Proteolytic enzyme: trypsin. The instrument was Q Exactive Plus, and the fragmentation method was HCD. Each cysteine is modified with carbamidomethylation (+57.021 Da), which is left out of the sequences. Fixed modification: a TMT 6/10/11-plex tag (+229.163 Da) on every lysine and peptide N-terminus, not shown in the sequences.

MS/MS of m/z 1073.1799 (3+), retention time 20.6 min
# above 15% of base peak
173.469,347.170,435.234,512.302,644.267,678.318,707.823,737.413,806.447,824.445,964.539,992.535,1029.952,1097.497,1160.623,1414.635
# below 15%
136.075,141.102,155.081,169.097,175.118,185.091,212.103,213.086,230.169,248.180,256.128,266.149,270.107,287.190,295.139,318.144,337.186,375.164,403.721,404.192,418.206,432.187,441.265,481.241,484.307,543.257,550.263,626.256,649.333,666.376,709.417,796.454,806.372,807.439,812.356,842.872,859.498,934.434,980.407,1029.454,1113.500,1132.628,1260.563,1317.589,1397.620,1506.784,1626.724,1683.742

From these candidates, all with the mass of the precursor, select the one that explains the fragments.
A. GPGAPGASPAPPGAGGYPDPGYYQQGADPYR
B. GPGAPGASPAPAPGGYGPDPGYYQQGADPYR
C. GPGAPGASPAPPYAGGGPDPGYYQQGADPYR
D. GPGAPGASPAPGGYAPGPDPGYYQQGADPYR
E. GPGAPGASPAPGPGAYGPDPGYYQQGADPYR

Answer: B

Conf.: firm
Annotation: y3+ 435.234; b10+ 992.535; b4+ 512.302; b8+ 824.445; y12+ 1414.635; b12+ 1160.623; b7+ 737.413; a10+ 964.539; y9+ 1097.497; y19++ 13C 1029.952; y12++ 707.823; y6+ 678.318; a4+ 484.307; a12+ 1132.628; int AP 169.097; y8+ 934.434; a8+ 796.454; y19++ 1029.454; b6+ 666.376; int PGG 212.103; int PG 155.081; a7+ 709.417; int AP-CO 141.102; y1+ 175.118; int PGGY 375.164; tag ion 230.169; y4+ 550.263; int PGGYG 432.187; y14+ 1626.724; int GPD 270.107; int PD 213.086; y7+ 806.372; int PAPA 337.186; int YGP 318.144; immonium Y 136.075; y11+ 1317.589; y10+ 1260.563; y15+ 1683.742; b3+ 441.265; b1+ 287.190; y3-NH3+ 418.206; int PGASPA 481.241; int PAP 266.149; int SP 185.091; int ASP 256.128; int PAPGGY 543.257; y21++ 1113.500; y12-NH3+ 1397.620